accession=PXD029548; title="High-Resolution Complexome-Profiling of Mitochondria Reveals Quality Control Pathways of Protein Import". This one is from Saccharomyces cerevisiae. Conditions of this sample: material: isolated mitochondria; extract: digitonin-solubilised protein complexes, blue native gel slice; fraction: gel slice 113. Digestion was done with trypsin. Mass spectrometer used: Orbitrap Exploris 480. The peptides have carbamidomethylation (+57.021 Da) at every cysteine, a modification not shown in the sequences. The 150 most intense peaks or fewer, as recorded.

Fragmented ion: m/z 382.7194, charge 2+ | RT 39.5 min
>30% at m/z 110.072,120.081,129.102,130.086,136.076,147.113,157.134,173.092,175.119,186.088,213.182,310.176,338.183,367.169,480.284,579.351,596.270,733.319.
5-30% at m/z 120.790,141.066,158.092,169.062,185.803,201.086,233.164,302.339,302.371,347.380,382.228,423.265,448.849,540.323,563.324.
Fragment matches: y1 at 147.113; y2 at 310.176; y3 at 423.265; y4 at 480.284; y5 at 579.351; b2 at 186.088; y1-H2O at 129.102; y1-NH3 at 130.086; b2-NH3 at 169.062; a2 at 158.092; imm(Y) at 136.076
Suggested sequence: ANVGLYK, probability 98%
Mods: none | Chemical formula: C35H57N9O10 | Calculated mass: 763.4228 Da | Mass error: +1.8 ppm | Share of listed intensity explained: 34% | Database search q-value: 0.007 | Species: Saccharomyces cerevisiae | Measured neutral mass: 763.424 Da